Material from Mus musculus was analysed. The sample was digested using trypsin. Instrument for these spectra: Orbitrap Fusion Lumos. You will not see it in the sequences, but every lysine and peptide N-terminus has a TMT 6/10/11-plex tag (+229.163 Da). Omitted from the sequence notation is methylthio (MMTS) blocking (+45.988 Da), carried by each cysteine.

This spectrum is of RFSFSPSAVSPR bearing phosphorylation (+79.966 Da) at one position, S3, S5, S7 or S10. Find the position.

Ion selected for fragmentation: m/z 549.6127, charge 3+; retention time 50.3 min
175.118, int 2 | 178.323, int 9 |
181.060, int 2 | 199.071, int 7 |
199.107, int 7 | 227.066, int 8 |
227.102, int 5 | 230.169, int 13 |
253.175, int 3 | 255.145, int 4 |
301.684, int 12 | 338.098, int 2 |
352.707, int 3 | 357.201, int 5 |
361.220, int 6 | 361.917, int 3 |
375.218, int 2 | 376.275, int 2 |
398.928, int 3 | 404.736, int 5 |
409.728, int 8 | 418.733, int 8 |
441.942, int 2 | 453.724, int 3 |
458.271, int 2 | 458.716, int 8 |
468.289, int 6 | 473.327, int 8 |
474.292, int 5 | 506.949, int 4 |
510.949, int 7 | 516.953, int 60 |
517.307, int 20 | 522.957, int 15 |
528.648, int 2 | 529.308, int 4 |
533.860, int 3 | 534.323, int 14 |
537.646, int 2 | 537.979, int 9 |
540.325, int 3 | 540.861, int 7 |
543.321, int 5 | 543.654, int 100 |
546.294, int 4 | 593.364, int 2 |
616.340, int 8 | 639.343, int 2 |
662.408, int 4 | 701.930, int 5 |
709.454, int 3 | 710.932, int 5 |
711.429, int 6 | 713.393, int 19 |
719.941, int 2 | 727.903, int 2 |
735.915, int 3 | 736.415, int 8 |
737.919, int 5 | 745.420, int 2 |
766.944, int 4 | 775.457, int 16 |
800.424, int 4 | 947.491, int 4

It sits on S3: RFS(ph)FSPSAVSPR. The assignment to S3 agrees with y8 at 800.424 and y9 at 947.491, while the assignment to S5 does not. Ion(s) y7++ at 357.201, y6 at 616.340 and y7 at 713.393: match for S3, no match for S7. The signal assigned to y7++ at 357.201, y6 at 616.340 and y7 at 713.393 is compatible with S3 and not with S10.

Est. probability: 0.99
Peaks accounted for: y1 at 175.12 | cleaved tag at 230.17 | y2-NH3 at 255.15 | b3-H3PO4++ at 301.68 | y7++ at 357.20 | b4-H3PO4++ at 375.22 | b5-H3PO4++ at 418.73 | y4 at 458.27 | b5-H2O++ at 458.72 | p-H3PO4+++ at 516.95 | y5 at 529.31 | b8-H3PO4++ at 546.29 | y6 at 616.34 | b10-H3PO4++ at 639.34 | y7 at 713.39 | y8 at 800.42 | y9 at 947.49